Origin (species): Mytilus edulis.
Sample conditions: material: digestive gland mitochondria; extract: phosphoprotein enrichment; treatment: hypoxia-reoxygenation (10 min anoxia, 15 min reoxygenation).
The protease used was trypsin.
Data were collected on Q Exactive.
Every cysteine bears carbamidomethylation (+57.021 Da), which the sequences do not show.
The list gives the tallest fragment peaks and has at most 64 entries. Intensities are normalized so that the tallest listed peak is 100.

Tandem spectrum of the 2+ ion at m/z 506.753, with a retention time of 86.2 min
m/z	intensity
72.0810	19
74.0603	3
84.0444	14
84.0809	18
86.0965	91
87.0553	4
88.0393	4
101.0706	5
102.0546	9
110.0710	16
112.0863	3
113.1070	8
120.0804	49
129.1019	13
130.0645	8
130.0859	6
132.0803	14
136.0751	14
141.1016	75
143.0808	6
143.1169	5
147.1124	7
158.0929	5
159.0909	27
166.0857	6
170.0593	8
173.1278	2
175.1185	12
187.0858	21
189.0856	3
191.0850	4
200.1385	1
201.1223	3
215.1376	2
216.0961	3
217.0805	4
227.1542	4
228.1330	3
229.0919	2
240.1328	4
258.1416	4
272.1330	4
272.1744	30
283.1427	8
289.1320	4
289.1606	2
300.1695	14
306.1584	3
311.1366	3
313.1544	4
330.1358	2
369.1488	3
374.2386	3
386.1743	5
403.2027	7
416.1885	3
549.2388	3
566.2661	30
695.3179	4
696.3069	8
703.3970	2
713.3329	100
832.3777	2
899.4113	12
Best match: LWFYNNR - 0.99
Explained intensity: 57% | Backbone bonds with an ion: 6 of 6 | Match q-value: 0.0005 | Precursor neutral mass: 1011.491 Da | Residues whose order the peaks leave open: none
Interpreted peaks: 86.0965: Imm-L/I | 87.0553: Imm-N | 112.0863: Imm-R-NH3 | 120.0804: Imm-F | 136.0751: Imm-Y | 158.0929: y1-NH3 | 159.0909: Imm-W | 175.1185: y1 | 229.0919: int NN | 272.1330: y2-NH3 | 272.1744: a2 | 283.1427: int FY-CO | 289.1606: y2 | 300.1695: b2 | 311.1366: int FY | 386.1743: y3-NH3 | 403.2027: y3 | 549.2388: y4-NH3 | 566.2661: y4 | 696.3069: y5-NH3 | 713.3329: y5 | 899.4113: y6